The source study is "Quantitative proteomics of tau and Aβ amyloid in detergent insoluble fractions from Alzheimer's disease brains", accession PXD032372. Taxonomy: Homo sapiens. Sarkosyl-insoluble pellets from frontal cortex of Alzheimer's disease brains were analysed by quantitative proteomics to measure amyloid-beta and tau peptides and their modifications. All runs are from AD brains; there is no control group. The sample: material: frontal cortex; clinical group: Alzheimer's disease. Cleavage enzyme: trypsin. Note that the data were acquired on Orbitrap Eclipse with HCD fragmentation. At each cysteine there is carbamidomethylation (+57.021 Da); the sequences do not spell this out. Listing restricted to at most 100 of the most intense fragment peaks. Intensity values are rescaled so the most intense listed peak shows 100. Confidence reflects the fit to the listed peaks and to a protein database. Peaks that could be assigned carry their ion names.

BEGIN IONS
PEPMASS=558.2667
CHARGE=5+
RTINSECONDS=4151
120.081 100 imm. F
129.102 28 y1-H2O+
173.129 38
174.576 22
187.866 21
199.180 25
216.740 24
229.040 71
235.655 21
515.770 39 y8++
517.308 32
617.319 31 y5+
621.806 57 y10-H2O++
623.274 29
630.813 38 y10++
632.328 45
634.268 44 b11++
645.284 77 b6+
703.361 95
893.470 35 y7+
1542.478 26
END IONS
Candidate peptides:
- ATDKNDPHLCDFIETHYLNEQVK: highly likely
Monoisotopic mass: 2786.2970 Da; Bonds covered: 6 of 22; From protein: Ferritin heavy chain (FTH1, P02794); Residues: 122-144; Taxon: Homo sapiens; Neutral mass: 2786.297 Da; Peptide ends: one end was not made by the enzyme; Order not shown by the fragments: A1-D6, P7-D11, F12-I13, E14-T15, Y17-L18, N19-K23